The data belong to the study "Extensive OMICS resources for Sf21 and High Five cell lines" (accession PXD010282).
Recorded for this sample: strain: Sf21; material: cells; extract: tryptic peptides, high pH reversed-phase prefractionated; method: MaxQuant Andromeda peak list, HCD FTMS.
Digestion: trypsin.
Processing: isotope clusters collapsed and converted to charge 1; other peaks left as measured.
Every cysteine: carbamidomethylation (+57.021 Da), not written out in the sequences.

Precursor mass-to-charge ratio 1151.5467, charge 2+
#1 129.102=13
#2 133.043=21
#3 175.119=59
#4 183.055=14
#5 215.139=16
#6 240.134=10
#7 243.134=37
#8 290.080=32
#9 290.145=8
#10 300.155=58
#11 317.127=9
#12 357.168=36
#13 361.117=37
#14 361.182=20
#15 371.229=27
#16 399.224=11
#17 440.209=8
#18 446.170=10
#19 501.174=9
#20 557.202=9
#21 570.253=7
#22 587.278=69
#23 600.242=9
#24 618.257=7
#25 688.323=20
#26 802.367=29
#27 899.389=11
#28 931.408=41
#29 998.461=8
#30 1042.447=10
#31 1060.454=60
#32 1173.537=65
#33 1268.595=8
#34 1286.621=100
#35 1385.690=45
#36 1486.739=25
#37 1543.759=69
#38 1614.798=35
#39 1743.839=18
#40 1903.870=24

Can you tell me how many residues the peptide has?
A total of 21 residues.

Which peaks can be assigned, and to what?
[(133.04, "immonium C(cam)"), (175.12, "y(1)+"), (215.14, "a(2)+"), (243.13, "b(2)+"), (290.08, "internal-CE"), (290.15, "y(2)+"), (300.16, "b(3)+"), (317.13, "internal-GVC"), (361.12, "internal-CEA"), (361.18, "y(3)+"), (371.23, "a(4)+"), (399.22, "b(4)+"), (446.17, "internal-EGVC"), (570.25, "y(5)-NH3+"), (587.28, "y(5)+"), (688.32, "y(6)+"), (802.37, "y(7)+"), (899.39, "b(9)-H2O+"), (931.41, "y(8)+"), (998.46, "b(10)-H2O+"), (1042.45, "y(9)-H2O+"), (1060.45, "y(9)+"), (1173.54, "y(10)+"), (1286.62, "y(11)+"), (1385.69, "y(12)+"), (1486.74, "y(13)+"), (1543.76, "y(14)+"), (1743.84, "y(16)+"), (1903.87, "y(17)+")]

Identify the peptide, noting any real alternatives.
#1 IEGVCEAGTVLLEENTPEADR (99%)

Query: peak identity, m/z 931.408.
m/z 931.408 is labelled y(8)+, which refers to the last 8 residues (ENTPEADR), charge 1+.